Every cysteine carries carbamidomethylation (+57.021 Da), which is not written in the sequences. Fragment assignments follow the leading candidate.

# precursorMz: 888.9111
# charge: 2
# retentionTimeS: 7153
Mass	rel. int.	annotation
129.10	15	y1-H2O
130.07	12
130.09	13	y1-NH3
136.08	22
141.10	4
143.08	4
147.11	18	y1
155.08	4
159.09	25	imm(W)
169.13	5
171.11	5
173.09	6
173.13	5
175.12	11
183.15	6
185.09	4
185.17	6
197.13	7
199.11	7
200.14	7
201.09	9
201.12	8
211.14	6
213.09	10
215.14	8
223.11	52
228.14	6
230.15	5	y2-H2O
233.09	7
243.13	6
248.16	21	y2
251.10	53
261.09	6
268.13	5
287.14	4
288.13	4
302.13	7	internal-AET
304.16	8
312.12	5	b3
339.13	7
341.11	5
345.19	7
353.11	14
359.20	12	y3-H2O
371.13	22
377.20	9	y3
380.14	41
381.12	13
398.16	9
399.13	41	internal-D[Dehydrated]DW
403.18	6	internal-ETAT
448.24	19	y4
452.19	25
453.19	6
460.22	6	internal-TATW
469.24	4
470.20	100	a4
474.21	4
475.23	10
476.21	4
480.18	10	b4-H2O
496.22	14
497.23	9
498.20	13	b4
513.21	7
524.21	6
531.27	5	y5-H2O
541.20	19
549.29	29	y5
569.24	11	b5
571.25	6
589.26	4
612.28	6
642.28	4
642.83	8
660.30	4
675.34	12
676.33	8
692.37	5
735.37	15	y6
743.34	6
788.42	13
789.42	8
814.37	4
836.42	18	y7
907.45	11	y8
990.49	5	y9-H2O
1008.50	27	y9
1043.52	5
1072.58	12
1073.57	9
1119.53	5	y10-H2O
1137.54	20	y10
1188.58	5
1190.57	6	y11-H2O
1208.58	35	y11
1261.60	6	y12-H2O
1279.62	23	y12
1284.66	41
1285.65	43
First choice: VD[Dehydrated]DWAAETATWTAETK (45%); VDD[Dehydrated]WAAETATWTAETK (45%)
Protein: Small ribosomal subunit protein uS2 (rps-0, P46769)
Taxon: Caenorhabditis elegans

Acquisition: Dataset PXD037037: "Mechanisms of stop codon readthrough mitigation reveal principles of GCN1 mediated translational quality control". Organisms in this study: Caenorhabditis elegans and Homo sapiens. The peptides come from proteins digested with trypsin. Acquired on Q Exactive HF with HCD.